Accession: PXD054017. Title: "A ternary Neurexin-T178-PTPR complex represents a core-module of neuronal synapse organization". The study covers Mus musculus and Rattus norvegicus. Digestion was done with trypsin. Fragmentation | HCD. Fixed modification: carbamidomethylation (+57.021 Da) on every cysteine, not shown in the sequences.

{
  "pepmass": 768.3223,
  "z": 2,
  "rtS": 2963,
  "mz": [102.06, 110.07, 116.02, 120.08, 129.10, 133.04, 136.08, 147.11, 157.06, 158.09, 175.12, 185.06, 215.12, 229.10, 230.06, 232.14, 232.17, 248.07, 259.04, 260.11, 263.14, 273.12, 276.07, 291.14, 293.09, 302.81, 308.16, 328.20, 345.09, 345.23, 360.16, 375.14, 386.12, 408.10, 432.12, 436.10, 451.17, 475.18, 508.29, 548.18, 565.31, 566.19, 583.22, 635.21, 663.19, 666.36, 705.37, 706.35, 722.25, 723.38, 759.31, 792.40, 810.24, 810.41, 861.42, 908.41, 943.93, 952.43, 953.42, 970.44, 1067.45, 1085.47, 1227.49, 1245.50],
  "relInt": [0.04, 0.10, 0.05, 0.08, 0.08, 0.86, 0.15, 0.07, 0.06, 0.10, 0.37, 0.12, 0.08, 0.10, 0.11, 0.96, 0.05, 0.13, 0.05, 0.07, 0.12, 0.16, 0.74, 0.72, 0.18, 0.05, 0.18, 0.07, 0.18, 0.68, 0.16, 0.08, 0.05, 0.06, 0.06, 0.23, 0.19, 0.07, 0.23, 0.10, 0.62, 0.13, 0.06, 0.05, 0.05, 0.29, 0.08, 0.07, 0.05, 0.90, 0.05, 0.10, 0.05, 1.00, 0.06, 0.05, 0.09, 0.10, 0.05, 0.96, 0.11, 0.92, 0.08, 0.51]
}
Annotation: immonium C(cam) at 133.04, immonium Y at 136.08, y1-NH3 at 158.09, y1 at 175.12, y2-NH3 at 215.12, int. CS-H2O at 230.06, y2 at 232.14, int. CS at 248.07, int. VC at 260.11, a2 at 263.14, b2-H2O at 273.12, int. CD at 276.07, b2 at 291.14, y3-NH3 at 328.20, y3 at 345.23, int. VCD at 375.14, int. CDC at 436.10, b3 at 451.17, y4 at 508.29, b4-H2O at 548.18, y5 at 565.31, b4 at 566.19, y6 at 666.36, y7-H2O at 705.37, y7-NH3 at 706.35, y7 at 723.38, precursor-H2O^2+ at 759.31, y8-H2O at 792.40, y8 at 810.41, y9-H2O at 952.43, y9-NH3 at 953.42, y9 at 970.44, y10 at 1085.47, y11-H2O at 1227.49, y11 at 1245.50
Matches:
1. (+27.99)-YVCDCSGTGYLGR (confidence 0.90)
Monoisotopic mass: 1534.6181 Da | Mass error: +7.8 ppm | Cleavages seen: 11 of 12 | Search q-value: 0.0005